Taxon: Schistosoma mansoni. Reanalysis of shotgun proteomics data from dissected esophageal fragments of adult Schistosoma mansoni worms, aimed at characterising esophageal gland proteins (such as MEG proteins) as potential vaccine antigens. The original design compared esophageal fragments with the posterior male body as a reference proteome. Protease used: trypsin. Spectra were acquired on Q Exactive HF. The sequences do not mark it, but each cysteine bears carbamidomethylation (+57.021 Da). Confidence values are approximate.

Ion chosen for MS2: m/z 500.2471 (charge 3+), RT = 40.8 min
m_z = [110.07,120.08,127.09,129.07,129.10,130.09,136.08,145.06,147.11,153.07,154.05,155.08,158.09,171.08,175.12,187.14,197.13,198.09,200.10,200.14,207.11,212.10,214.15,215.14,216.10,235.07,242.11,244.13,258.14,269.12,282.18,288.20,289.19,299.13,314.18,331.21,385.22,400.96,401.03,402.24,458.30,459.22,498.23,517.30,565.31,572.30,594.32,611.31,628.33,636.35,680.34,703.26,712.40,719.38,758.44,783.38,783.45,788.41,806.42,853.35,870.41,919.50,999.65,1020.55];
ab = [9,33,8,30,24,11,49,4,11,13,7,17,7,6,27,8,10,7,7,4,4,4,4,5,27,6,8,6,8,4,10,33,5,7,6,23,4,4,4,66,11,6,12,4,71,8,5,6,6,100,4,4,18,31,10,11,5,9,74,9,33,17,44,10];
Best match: AGAGSATLSM(+15.99)AYAGVR, 99%
Elemental formula: C62H103N19O22S; Theoretical neutral mass: 1497.7246 Da; Explained intensity: 63%; Bonds covered: 9 of 15; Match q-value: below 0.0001; Measured neutral mass: 1497.719 Da
Identified fragments: y1 at 175.12; y3 at 331.21; y4 at 402.24; y5 at 565.31; y6 at 636.35; y7 at 783.38; y8 at 870.41; b2 at 129.07; b3 at 200.10; y1-NH3 at 158.09; y3-NH3 at 314.18; y4-NH3 at 385.22; y7-CH4SO at 719.38; y8-CH4SO at 806.42; y9-CH4SO at 919.50; y10-CH4SO at 1020.55; b7-H2O at 498.23; b8-H2O at 611.31; int(GS) at 145.06; int(TL-CO) at 187.14; int(TL-H2O) at 197.13; int(AGS-H2O) at 198.09; int(TL) at 215.14; int(AGS) at 216.10; int(SM(+15.99)) at 235.07; immonium Y at 136.08